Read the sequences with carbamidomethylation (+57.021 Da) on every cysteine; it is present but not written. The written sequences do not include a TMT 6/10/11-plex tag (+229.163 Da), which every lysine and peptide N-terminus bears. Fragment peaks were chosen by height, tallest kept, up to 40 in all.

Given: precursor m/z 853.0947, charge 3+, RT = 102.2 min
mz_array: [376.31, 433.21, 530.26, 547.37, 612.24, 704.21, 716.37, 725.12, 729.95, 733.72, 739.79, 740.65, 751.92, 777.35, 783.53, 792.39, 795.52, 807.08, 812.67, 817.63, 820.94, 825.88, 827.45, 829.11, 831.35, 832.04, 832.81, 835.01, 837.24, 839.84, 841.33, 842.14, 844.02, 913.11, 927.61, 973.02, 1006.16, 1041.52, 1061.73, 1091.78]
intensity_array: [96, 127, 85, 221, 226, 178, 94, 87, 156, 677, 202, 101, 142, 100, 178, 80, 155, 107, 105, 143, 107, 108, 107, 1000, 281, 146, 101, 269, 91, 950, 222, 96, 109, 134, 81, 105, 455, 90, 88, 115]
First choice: NSCISGNNFSWSLQWNGK
Reliability: high, 90%
Also possible: none
Modified residues: only the fixed ones; Mass error: +1.5 ppm; Bonds covered: 8 of 17; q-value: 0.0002; From protein: Tripartite motif-containing protein 16 (TRIM16, O95361); Neutral mass: 2556.262 Da; Order not fixed by the main ion series: N1-I4, S5-F9, S10-W11, L13-Q14
Peak labels: 376.31 (y(1)) | 433.21 (y(2)) | 530.26 (y(3)-NH3) | 547.37 (y(3)) | 612.24 (b(9)(2+)) | 704.21 (b(4)) | 716.37 (y(4)-NH3) | 733.72 (y(4)) | 783.53 (b(12)-H2O(2+)) | 792.39 (b(12)(2+)) | 831.35 (b(6)-NH3) | 839.84 (b(13)-H2O(2+)) | 913.11 (b(14)(2+)) | 927.61 (y(14)(2+)) | 1006.16 (b(15)(2+)) | 1061.73 (y(7)) | 1091.78 (b(17)(2+))

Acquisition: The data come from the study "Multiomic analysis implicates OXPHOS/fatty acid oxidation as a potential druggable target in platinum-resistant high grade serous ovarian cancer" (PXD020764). The sample was taken from Homo sapiens. The sample: material: cells; health: high grade serous ovarian cancer; extract: acetyl-lysine peptide enrichment (acetylome); multiplexed conditions: cell line pairs (platinum-sensitive and resistant), carboplatin 8 h, 24 h or vehicle, plus bridge channel. The proteins underwent trypsin digestion. Which instrument and fragmentation? Orbitrap Fusion and CID. MS2 resolution: low (0.5 m/z tolerance).